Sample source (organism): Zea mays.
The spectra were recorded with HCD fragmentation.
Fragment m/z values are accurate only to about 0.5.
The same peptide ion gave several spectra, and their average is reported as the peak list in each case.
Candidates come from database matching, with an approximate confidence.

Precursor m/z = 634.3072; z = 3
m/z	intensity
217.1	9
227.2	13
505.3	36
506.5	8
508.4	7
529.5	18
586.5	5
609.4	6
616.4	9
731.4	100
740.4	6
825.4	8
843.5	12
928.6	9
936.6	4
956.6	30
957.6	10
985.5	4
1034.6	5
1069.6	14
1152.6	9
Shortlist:
#1 TDMTIHSGLLTPEEGGSR (90%)
Elemental formula: C78H129N23O30S; Calculated monoisotopic mass: 1899.8996 Da; Matched intensity: 79%; Bonds covered: 6 of 17
Peak annotations:
b2: 217.1
y5: 505.3
y5 13C: 506.5
y6-H2O: 616.4
y7: 731.4
b8-H2O: 825.4
b8: 843.5
y9-NH3 or a9: 928.6
b9: 956.6
b9 13C: 957.6
b10: 1069.6
b11-H2O: 1152.6